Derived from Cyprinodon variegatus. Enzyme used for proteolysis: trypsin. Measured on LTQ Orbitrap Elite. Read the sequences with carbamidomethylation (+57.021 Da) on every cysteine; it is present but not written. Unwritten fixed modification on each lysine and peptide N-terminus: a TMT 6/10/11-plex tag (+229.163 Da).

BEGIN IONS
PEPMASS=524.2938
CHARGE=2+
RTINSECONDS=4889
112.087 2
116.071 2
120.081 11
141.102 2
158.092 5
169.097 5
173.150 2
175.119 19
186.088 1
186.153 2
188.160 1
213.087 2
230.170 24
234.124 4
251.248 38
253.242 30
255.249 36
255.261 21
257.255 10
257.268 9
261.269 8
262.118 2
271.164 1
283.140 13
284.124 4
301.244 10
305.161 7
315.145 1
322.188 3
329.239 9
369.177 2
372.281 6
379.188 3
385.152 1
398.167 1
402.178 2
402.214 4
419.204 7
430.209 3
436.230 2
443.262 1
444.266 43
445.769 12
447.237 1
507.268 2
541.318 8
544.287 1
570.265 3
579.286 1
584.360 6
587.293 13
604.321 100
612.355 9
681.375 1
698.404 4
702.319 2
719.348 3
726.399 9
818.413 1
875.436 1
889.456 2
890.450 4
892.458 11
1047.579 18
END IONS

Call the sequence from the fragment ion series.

For the precursor at m/z 524.2938 in charge state 2+, the neutral mass is 1046.573 Da.

Reading the y ions from the C-terminus, with water plus a proton (19.018) as the start:
y1 175.119: +156.101 = R
y2 322.188: +147.069 = F
y3 436.230: +114.042 = N
y4 507.268: +71.038 = A
y5 604.321: +97.053 = P
y6 719.348: +115.027 = D
Subtracting the last y ion from MH+: 328.23 = V with the terminal +229.16

Start at 1.007 (a proton) and follow the b series from the N-terminus:
b1 329.239: +328.232 = V with the terminal +229.16
b2 444.266: +115.027 = D
b3 541.318: +97.052 = P
b4 612.355: +71.037 = A
b5 726.399: +114.044 = N
From the final b ion to the full peptide (MH+, water subtracted): 303.17 = a gap that may be F + R (this step gives no order)

The assignment is VDPANFR, and calculation gives its mass as 1046.571 Da.

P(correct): 99%
Ions assigned: y1 175.12; y2 322.19; y3 436.23; y4 507.27; y5 604.32; y6 719.35; b1 329.24; b2 444.27; b3 541.32; b4 612.36; b5 726.40; y1-NH3 158.09; y2-NH3 305.16; y3-NH3 419.20; y5-NH3 587.29; y6-NH3 702.32; a1 301.24; a4 584.36; a5 698.40; parent 1047.58; int PA-CO 141.10; int PA 169.10; int AN 186.09; int DP 213.09; int NF-CO 234.12; int NF 262.12; int PAN 283.14; int DPA 284.12; int DPAN 398.17; int PANF 430.21; imm(R-NH3) 112.09; imm(F) 120.08; tag ion 230.17